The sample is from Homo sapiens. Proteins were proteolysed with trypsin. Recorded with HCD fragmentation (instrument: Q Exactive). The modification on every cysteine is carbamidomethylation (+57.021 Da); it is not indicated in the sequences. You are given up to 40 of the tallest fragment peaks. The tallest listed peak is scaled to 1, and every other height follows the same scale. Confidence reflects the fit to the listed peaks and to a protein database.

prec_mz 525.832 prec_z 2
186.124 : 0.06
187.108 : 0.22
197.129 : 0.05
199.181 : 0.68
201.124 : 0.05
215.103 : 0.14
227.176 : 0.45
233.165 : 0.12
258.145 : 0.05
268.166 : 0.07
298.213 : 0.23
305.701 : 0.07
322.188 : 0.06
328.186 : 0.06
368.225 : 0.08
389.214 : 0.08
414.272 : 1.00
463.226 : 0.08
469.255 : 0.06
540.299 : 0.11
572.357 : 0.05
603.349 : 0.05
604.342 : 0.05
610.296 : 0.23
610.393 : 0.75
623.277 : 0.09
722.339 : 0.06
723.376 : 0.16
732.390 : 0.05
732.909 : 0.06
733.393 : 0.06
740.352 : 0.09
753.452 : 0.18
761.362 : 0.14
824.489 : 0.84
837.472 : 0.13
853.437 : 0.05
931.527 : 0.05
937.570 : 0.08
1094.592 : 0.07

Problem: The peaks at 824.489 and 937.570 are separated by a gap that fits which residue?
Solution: Observed 113.081, residue mass 113.084, matched to leucine or isoleucine (L/I).

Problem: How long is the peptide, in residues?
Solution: Its length is 10 residues.

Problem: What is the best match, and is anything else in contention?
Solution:
1. LLAE[+14.0157]PVPGIK (0.90)

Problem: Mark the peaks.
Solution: int AE[+14.0157]-CO (187.108) | int PV (197.129) | a2 (199.181) | int AE[+14.0157] (215.103) | b2 (227.176) | int PGI (268.166) | b3 (298.213) | y6++ (305.701) | int LAE[+14.0157] (328.186) | y7-H2O++ (368.225) | y4 (414.272) | y6 (610.393) | y7 (753.452) | y8 (824.489) | y9 (937.570)